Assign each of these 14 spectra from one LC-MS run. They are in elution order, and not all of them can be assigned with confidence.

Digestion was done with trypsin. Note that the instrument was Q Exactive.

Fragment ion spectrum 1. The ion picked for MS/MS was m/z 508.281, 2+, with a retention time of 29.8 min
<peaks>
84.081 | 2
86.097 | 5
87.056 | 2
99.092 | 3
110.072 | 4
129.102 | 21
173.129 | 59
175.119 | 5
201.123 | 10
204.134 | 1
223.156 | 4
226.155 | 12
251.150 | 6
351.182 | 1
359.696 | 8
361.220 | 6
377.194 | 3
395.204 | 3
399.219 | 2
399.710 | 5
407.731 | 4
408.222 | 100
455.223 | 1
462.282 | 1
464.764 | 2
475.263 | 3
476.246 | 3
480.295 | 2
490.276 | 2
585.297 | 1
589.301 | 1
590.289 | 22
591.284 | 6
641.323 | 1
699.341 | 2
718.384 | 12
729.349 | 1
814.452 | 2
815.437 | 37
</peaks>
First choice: SLPKNN(deam)SVR - 0.60; SLPKN(deam)NSVR - 0.35
Assignments for the leading candidate:
84.081,imm K-NH3
86.097,imm L/I
87.056,imm N
173.129,a2
175.119,y1
201.123,b2
226.155,int. PK
351.182,y6-NH3^2
359.696,y6^2
361.220,y3
399.219,y7-H2O^2
399.710,y7-NH3^2
408.222,y7^2
455.223,int. PKNN(deam)
464.764,y8^2
476.246,y4
590.289,y5
641.323,int. PKNN(deam)SV
718.384,y6
815.437,y7

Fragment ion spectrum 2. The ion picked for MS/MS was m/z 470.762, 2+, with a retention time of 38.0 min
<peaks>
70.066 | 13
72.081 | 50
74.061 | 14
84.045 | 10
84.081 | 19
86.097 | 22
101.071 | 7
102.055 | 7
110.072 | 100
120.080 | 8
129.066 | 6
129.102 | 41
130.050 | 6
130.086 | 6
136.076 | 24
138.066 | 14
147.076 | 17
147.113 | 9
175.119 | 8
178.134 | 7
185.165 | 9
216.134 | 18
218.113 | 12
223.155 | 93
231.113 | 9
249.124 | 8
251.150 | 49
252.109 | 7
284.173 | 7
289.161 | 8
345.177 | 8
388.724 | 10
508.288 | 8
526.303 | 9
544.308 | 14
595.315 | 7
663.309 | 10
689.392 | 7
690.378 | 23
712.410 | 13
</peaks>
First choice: HIGSLSKAQ - 0.98
Monoisotopic mass: 939.5138 Da; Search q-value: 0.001; Order taken from the database: H1-I2, G3-L5
Assignments:
84.045,imm Q-NH3
84.081,imm K-NH3
86.097,imm L/I
101.071,imm Q
110.072,imm H
129.066,y1-H2O
130.050,y1-NH3
147.076,y1
216.134,int. SK
218.113,y2
223.155,a2
251.150,b2
289.161,b6-H2O^2
345.177,int. GSLS
388.724,b8-H2O^2
508.288,b5
595.315,b6
690.378,y7

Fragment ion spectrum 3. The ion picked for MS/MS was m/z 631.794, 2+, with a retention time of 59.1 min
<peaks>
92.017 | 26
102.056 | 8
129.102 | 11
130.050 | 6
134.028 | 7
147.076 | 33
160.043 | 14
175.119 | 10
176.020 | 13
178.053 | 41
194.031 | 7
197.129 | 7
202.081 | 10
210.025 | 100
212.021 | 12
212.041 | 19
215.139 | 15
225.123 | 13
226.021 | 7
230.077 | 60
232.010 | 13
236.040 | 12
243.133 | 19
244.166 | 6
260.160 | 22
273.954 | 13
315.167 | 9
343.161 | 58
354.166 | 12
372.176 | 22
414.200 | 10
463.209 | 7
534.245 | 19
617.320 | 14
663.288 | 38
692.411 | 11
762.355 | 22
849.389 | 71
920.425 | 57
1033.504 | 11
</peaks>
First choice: NDLASVEAC(cam)QR - 0.99
Monoisotopic mass: 1261.5721 Da; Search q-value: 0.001; Order taken from the database: N1-D2, C9-Q10
Assignments:
102.056,imm E
175.119,y1
202.081,a2
230.077,b2
315.167,a3
343.161,b3
414.200,b4
463.209,y3
534.245,y4
663.288,y5
762.355,y6
849.389,y7
920.425,y8
1033.504,y9

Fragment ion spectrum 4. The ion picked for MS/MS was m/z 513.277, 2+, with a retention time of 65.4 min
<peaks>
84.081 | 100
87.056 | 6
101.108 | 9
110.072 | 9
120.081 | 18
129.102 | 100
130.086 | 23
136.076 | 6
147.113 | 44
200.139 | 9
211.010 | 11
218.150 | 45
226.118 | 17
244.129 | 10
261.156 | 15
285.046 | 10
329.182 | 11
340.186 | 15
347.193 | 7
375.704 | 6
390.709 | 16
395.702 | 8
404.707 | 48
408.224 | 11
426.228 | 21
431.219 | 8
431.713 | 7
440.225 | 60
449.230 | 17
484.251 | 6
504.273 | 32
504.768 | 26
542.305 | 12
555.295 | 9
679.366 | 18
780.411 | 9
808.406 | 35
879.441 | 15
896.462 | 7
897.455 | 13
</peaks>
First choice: KN(deam)QVFFNK - 0.60; KNQ(deam)VFFNK - 0.25; RKQEHEAK - 0.05
Assignments for the leading candidate:
84.081,imm K-NH3
87.056,imm N
101.108,a1
120.081,imm F
129.102,y1-H2O
130.086,y1-NH3
147.113,y1
226.118,b2-H2O
244.129,b2
261.156,y2
408.224,y3
431.219,b7-H2O^2
431.713,b7-NH3^2
440.225,b7^2
449.230,y7^2
504.273,p-H2O^2
504.768,p-NH3^2
555.295,y4
879.441,b7
897.455,y7

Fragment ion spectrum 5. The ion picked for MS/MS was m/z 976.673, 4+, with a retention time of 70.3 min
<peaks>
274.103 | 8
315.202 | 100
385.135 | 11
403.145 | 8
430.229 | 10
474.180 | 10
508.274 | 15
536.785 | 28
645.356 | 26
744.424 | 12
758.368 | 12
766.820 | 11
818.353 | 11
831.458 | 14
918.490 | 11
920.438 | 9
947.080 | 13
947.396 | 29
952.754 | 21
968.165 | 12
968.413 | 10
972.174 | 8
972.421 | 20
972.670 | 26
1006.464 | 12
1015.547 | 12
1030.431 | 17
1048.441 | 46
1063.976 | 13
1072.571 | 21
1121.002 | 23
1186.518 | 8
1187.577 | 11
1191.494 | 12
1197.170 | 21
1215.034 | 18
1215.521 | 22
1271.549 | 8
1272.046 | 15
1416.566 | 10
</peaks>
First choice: DASEASKEETPSENGMNN(deam)GDHEVASEDGPSSVSKDPAK - 0.95
Monoisotopic mass: 3902.6508 Da; Order taken from the database: D1-S3, S6-E8, P11-E13, G19-D20, H21-D27, S33-K34, P36-K38
Assignments:
274.103,b3
315.202,y3
385.135,b4-H2O
403.145,b4
430.229,y4
474.180,b5
508.274,y10^2
536.785,y11^2
645.356,y6
744.424,y7
766.820,b15^2
818.353,b8
831.458,y8
918.490,y9
920.438,y18^2
947.396,b9
972.174,p-H2O^4
972.421,p-NH3^4
972.670,p-NH3^4 M+1
1006.464,y20^2
1015.547,y10
1030.431,b10-H2O
1048.441,b10
1063.976,y21^2
1072.571,y11
1121.002,y22^2
1186.518,y23^2
1215.034,y24^2
1272.046,y25^2
1416.566,b27^2

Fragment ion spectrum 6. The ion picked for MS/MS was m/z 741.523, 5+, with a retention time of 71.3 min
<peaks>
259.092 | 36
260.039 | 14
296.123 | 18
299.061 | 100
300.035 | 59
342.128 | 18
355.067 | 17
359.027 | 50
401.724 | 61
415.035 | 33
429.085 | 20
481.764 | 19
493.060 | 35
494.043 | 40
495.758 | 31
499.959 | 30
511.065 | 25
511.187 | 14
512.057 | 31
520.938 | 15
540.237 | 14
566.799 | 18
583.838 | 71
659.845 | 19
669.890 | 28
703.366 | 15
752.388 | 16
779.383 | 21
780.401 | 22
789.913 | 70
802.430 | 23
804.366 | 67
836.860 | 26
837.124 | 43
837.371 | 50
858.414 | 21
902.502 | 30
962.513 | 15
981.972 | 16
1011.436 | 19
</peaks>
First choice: EETPSEN(deam)GMNN(deam)GDHEVASEDGPSSVSKDPAKTTER - 0.35; EETPSEN(deam)GMN(deam)NGDHEVASEDGPSSVSKDPAKTTER - 0.05; EETPSENGMN(deam)N(deam)GDHEVASEDGPSSVSKDPAKTTER - 0.05
Assignments for the leading candidate:
259.092,b2
342.128,b3-H2O
401.724,y7^2
566.799,y10^2
659.845,y12^2
703.366,y13^2
780.401,y15^2
802.430,y7

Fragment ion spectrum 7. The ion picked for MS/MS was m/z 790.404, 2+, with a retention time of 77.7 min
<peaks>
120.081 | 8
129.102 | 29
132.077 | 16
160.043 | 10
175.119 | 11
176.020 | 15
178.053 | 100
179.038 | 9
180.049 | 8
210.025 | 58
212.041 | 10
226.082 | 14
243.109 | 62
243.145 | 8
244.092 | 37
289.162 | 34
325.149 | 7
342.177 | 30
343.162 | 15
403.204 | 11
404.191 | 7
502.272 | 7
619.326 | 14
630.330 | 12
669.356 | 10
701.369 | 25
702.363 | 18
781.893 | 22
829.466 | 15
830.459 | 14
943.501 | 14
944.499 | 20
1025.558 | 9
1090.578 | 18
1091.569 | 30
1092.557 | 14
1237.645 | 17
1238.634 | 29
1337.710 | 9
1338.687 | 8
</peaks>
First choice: NQVFFN(deam)KAQVNNR - 0.60
Assignments:
120.081,imm F
175.119,y1
226.082,b2-NH3
243.109,b2
289.162,y2
325.149,b3-NH3
342.177,b3
403.204,y3
502.272,y4
630.330,y5
669.356,y11^2
701.369,y6
781.893,p-NH3^2
829.466,y7
944.499,y8
1091.569,y9
1238.634,y10
1337.710,y11

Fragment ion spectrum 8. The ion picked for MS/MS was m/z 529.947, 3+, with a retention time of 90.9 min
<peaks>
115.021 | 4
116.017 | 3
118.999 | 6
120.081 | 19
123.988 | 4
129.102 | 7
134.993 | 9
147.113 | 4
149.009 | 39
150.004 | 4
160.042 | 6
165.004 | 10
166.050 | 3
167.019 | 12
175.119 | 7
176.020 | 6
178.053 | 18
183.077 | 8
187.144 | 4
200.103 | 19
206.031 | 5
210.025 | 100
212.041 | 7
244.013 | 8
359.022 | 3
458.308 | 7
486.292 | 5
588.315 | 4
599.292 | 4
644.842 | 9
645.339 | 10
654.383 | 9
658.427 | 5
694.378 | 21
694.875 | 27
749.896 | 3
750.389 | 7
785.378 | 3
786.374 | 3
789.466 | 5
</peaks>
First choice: AQVNN(deam)RDMSIAVLR - 0.90
Monoisotopic mass: 1586.8199 Da; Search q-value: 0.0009; Order taken from the database: A1-Q2, N5-D7, S9-I10, A11-L13
Assignments:
175.119,y1
183.077,b2-NH3
200.103,b2
458.308,y4
588.315,y10^2
645.339,y11^2
658.427,y6
694.875,y12^2
749.896,y13-H2O^2
750.389,y13-NH3^2
789.466,y7

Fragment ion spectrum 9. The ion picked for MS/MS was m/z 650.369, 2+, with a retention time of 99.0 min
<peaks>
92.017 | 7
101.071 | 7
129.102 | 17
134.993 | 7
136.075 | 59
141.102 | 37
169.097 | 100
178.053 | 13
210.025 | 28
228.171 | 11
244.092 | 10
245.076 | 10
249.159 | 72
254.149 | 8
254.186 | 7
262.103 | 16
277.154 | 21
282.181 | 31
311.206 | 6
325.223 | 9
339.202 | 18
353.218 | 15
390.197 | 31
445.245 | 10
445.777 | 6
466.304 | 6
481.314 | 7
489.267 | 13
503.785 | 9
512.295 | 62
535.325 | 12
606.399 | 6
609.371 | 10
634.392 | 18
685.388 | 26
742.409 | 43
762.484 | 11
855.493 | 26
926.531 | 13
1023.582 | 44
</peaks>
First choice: YLPAIGPVVKQD - 0.99
Monoisotopic mass: 1298.7234 Da; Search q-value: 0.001; Order taken from the database: Y1-L2, P7-V8, Q11-D12
Assignments:
101.071,imm Q
136.075,imm Y
141.102,int. PA-CO
169.097,int. PA
228.171,int. VK
244.092,y2-H2O
245.076,y2-NH3
249.159,a2
254.149,int. GPV
262.103,y2
277.154,b2
282.181,int. LPA
339.202,int. PAIG
353.218,int. GPVV
390.197,y3
445.245,b4
489.267,y4
503.785,y10-NH3^2
512.295,y10^2
535.325,int. PAIGPV
685.388,y6
742.409,y7
855.493,y8
926.531,y9
1023.582,y10

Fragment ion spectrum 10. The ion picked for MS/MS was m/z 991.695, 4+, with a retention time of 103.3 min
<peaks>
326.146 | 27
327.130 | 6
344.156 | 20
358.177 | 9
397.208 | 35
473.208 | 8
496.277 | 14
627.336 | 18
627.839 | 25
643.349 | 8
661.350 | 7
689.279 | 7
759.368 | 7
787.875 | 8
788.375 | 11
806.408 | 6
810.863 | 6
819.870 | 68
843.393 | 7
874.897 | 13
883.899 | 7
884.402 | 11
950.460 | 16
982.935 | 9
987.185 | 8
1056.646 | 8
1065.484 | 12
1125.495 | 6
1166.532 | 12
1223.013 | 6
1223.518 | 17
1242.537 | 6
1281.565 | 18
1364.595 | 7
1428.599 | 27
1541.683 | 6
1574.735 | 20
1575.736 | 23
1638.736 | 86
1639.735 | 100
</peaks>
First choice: VIEKDASEASKEETPSEN(deam)GMNNGDHEVASEDGPSSVSK picked at isotope +2 - 0.25; VIEKDASEASKEETPSENGMNN(deam)GDHEVASEDGPSSVSK picked at isotope +2 - 0.25; VIEKDASEASKEETPSENGMNNGDHEVASEDGPSSVSK picked at isotope +3 - 0.10
Assignments for the leading candidate:
643.349,y7-H2O
661.350,y7
759.368,b14^2
1223.013,y24^2
1223.518,y24^2 M+1

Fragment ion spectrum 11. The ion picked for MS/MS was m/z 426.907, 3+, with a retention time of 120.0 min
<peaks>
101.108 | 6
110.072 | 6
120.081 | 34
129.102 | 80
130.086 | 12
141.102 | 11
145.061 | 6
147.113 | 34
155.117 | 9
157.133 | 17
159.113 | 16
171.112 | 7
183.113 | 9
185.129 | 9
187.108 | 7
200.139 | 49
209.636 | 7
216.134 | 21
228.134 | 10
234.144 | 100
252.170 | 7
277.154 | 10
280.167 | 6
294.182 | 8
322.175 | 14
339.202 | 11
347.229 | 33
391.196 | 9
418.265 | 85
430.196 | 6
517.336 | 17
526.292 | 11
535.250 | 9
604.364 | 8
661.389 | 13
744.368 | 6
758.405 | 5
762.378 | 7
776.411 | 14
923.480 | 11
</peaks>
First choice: NIKFN(deam)GSVAISK - 0.99
Monoisotopic mass: 1277.6980 Da; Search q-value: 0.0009; Order taken from the database: N1-I2
Assignments:
101.108,imm K
120.081,imm F
129.102,y1-H2O
130.086,y1-NH3
145.061,int. GS
147.113,y1
157.133,int. AI-CO
159.113,int. SV-CO
171.112,int. VA
185.129,int. AI
187.108,int. SV
200.139,a2
209.636,y4^2
216.134,y2-H2O
228.134,b2
234.144,y2
339.202,b3-NH3
347.229,y3
391.196,int. KFN(deam)
418.265,y4
517.336,y5
526.292,y10^2
604.364,y6
661.389,y7
744.368,b7-H2O
758.405,y8-H2O
762.378,b7
776.411,y8
923.480,y9

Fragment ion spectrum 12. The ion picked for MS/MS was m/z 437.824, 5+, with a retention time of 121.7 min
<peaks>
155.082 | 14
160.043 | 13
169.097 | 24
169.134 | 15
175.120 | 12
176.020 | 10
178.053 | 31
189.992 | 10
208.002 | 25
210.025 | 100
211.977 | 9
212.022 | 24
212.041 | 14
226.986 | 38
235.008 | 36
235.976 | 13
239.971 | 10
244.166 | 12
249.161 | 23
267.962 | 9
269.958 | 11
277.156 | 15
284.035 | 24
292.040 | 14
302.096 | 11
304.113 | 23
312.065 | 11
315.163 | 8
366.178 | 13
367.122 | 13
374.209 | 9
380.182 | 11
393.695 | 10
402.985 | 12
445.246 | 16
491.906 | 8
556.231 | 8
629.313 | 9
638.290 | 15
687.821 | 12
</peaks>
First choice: YLPAIGPVVKQDC(cam)N(deam)HC(cam)GKK - 0.70; YLPAIGPVVKQ(deam)DC(cam)NHC(cam)GKK - 0.15
Assignments for the leading candidate:
249.161,a2
277.156,b2
315.163,y5^2
374.209,b3
445.246,b4
491.906,y12^3
638.290,y10^2
687.821,y11^2

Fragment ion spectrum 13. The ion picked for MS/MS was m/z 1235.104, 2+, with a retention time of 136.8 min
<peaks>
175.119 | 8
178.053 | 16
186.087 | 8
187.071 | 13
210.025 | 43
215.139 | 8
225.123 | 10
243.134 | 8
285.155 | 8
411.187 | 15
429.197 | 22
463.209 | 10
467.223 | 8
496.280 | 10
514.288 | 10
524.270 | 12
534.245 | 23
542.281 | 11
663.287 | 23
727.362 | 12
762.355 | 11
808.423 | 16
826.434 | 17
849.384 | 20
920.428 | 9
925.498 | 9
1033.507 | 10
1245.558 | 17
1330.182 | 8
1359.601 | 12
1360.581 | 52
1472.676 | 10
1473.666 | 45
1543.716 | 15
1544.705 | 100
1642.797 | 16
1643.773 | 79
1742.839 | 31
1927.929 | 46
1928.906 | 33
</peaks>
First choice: EIEGIGQVVALDN(-nh3)DLASVEAC(cam)QR - 0.75
Assignments:
175.119,y1
186.087,int. GQ
187.071,int. EG
215.139,a2
225.123,b2-H2O
243.134,b2
285.155,int. GQV
411.187,b4-H2O
429.197,b4
463.209,y3
514.288,a5
524.270,b5-H2O
534.245,y4
542.281,b5
663.287,y5
727.362,b7
762.355,y6
808.423,b8-H2O
826.434,b8
849.384,y7
920.428,y8
925.498,b9
1033.507,y9
1245.558,y11
1360.581,y12
1473.666,y13
1544.705,y14
1643.773,y15
1742.839,y16
1927.929,y18

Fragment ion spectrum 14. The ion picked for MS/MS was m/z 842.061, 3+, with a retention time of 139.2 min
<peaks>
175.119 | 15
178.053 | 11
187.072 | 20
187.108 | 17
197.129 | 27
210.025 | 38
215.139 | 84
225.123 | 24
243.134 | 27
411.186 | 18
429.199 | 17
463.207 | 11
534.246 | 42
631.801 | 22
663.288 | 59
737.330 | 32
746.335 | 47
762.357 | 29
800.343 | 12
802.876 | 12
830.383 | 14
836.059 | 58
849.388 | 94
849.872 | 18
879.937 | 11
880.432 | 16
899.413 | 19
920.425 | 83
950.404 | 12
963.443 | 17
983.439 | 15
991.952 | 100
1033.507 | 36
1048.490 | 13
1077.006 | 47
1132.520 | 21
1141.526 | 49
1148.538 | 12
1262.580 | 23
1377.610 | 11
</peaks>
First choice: EIEGIGQVVALDNDLASVEAC(cam)QR, carrying a calcium ion in place of two protons (+37.947 Da) at an undetermined site - 0.90
Assignments:
175.119,y1
187.072,int. EG
187.108,int. SV
215.139,a2
225.123,b2-H2O
243.134,b2
411.186,b4-H2O
429.199,b4
463.207,y3
534.246,y4
631.801,y11^2
663.288,y5
762.357,y6
800.343,y14^2
836.059,p-H2O^3
849.388,y7
849.872,y15^2
899.413,y16^2
920.425,y8
963.443,y17^2
983.439,y18-NH3^2
991.952,y18^2
1033.507,y9
1048.490,y19^2
1077.006,y20^2
1132.520,y21-H2O^2
1141.526,y21^2
1148.538,y10
1262.580,b12